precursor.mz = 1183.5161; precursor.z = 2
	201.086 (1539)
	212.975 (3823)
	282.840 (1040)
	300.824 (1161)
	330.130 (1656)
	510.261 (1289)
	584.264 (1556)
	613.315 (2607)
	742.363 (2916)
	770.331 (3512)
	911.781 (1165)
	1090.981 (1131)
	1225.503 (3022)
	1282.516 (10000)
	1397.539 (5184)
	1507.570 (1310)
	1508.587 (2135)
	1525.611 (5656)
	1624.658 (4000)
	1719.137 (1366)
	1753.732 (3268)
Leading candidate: ALAEEVEVQDGPNEDGEMFMR 90%
PTMs: none; Formula: C98H152N26O38S2; Theoretical neutral mass: 2365.0202 Da; Matched intensity: 82%; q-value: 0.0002; Observed mass: 2365.018 Da; Stretches of unproven order: A1-V6, P12-D15, G16-E17, M18-R21
Peak annotations: 1282.516 y(11); 1525.611 y(13); 1397.539 y(12); 1624.658 y(14); 770.331 y(6); 1753.732 y(15); 1225.503 y(10); 742.363 b(7); 613.315 b(6); 1508.587 y(13)-NH3; 330.130 internal-AEE; 584.264 y(4); 201.086 internal-AE; 1507.570 y(13)-H2O

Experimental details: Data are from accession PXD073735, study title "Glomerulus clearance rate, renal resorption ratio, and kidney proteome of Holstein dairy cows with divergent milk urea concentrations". Source species: Bos taurus. Protein digestion was performed with trypsin. Acquired on Q Exactive HF.